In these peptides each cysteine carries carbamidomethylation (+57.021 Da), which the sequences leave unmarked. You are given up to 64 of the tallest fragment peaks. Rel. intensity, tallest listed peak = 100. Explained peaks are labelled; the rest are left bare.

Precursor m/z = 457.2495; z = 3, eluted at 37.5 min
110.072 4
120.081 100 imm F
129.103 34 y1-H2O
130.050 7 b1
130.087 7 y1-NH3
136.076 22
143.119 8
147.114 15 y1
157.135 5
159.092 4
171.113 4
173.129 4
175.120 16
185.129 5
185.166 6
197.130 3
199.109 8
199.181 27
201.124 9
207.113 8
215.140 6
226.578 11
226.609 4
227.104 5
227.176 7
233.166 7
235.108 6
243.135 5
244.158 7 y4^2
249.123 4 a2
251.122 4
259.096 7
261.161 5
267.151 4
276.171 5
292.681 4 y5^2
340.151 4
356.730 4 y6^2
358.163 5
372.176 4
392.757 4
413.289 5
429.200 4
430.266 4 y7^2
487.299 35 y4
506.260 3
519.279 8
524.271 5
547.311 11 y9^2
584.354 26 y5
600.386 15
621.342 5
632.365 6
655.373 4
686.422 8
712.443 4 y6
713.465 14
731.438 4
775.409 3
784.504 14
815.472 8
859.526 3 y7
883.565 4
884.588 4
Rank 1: [Acetyl]-SFSFFKPSRPK (secure, 99%)
Monoisotopic mass: 1368.7190 Da
Explained intensity: 44%
Bonds covered: 7 of 10
Observed mass: 1368.727 Da

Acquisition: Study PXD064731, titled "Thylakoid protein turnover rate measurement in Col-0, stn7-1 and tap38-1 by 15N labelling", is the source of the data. Organism(s): Arabidopsis thaliana. Thylakoid proteins reduced (TCEP), alkylated (iodoacetamide), trypsin in-solution digest, C18 desalting; nano-LC (Ultimate 3000, PepMap C18) on Orbitrap Exploris 240 with a long acetonitrile gradient; 15N metabolic labelling for turnover. Conditions of this sample: strain: Col-0; genotype: wild type; treatment: 15N metabolic labelling. The proteins were cleaved with trypsin. Data were collected with HCD fragmentation on Orbitrap Exploris 240.